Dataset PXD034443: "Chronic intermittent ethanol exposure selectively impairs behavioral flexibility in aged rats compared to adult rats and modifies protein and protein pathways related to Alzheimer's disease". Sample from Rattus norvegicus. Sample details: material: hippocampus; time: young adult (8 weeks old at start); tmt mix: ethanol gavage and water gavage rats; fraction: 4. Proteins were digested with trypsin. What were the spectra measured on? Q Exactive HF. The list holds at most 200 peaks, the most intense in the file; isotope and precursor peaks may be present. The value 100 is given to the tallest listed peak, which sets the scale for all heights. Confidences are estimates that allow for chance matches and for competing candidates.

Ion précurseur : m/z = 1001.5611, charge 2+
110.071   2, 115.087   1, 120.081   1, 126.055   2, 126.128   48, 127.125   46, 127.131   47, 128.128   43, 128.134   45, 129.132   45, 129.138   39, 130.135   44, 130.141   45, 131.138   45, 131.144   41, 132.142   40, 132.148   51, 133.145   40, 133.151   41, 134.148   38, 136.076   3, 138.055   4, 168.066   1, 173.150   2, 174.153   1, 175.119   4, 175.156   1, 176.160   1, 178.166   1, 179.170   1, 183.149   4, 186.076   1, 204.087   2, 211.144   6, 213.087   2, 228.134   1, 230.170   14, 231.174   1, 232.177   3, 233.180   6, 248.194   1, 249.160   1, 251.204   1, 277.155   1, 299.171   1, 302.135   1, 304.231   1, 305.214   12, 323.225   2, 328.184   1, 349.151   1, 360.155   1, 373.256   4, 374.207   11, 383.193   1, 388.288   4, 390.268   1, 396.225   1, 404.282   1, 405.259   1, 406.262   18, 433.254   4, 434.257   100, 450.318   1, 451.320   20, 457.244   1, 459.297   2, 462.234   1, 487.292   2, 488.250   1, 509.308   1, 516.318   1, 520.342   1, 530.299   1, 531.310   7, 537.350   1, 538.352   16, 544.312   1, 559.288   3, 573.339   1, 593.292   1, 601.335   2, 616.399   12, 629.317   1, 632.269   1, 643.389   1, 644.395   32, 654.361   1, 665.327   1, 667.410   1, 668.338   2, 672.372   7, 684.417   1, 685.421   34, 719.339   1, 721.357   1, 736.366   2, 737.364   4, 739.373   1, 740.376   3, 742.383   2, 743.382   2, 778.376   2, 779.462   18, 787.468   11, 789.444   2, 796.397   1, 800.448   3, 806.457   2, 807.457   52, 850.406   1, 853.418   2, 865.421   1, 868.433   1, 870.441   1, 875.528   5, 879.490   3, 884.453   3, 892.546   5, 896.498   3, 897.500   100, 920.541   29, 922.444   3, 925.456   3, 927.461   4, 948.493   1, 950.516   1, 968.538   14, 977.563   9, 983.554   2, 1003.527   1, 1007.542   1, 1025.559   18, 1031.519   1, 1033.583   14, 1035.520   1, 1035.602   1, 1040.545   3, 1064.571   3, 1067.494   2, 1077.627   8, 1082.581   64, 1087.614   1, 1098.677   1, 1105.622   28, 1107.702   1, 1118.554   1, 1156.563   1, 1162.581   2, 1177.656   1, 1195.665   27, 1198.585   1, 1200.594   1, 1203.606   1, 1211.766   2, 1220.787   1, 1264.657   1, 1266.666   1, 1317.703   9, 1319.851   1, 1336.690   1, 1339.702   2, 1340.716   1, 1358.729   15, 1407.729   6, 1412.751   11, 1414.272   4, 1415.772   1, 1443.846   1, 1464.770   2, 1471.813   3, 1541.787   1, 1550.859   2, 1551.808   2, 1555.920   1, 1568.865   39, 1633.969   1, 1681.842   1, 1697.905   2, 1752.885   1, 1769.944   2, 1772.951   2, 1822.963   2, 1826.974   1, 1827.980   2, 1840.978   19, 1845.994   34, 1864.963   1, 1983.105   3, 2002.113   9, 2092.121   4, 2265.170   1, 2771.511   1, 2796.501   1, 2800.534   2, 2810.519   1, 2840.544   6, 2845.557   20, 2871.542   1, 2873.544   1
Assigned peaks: [(120.081, "F immonium"), (126.128, "reporter ion"), (127.125, "reporter ion"), (127.131, "reporter ion"), (128.128, "reporter ion"), (128.134, "reporter ion"), (129.132, "reporter ion"), (129.138, "reporter ion"), (130.135, "reporter ion"), (130.141, "reporter ion"), (131.138, "reporter ion"), (131.144, "reporter ion"), (132.142, "reporter ion"), (132.148, "reporter ion"), (133.145, "reporter ion"), (133.151, "reporter ion"), (134.148, "reporter ion"), (136.076, "Y immonium"), (183.149, "int. PL-CO"), (211.144, "int. PL"), (213.087, "int. PD"), (228.134, "int. IGG"), (249.160, "int. LY-CO"), (277.155, "int. LY"), (299.171, "int. IGGA"), (305.214, "tag ion"), (360.155, "int. PDF"), (374.207, "int. PLY"), (406.262, "a1"), (434.257, "b1"), (451.320, "y1"), (487.292, "int. PLYI"), (520.342, "y2-H2O"), (531.310, "b2"), (538.352, "y2"), (544.312, "int. PLYIG"), (601.335, "int. PLYIGG"), (616.399, "a3"), (644.395, "b3"), (667.410, "y3-H2O"), (685.421, "y3"), (779.462, "a4"), (789.444, "b4-H2O"), (800.448, "y4"), (807.457, "b4"), (879.490, "y5-H2O"), (892.546, "a5"), (897.500, "y5"), (920.541, "b5"), (968.538, "y6"), (977.563, "b6"), (1007.542, "y7-H2O"), (1025.559, "y7"), (1064.571, "y8-H2O"), (1077.627, "a8"), (1082.581, "y8"), (1087.614, "b8-H2O"), (1105.622, "b8"), (1177.656, "y9-H2O"), (1195.665, "y9"), (1317.703, "b10"), (1358.729, "y10"), (1464.770, "b11"), (1471.813, "y11"), (1550.859, "y12-H2O"), (1551.808, "b12"), (1568.865, "y12"), (2002.113, "precursor")]
Best candidate: (+304.21)-EPLYIGGAPDFSK(+304.21)
Confidence: 99%
Modified residues: a TMTpro tag on the N-terminus and a TMTpro tag on K13
Intensity explained: 82%
Bonds covered: 12 of 12
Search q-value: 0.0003
Protein's organism: Rattus norvegicus
Residues the ladder does not order: none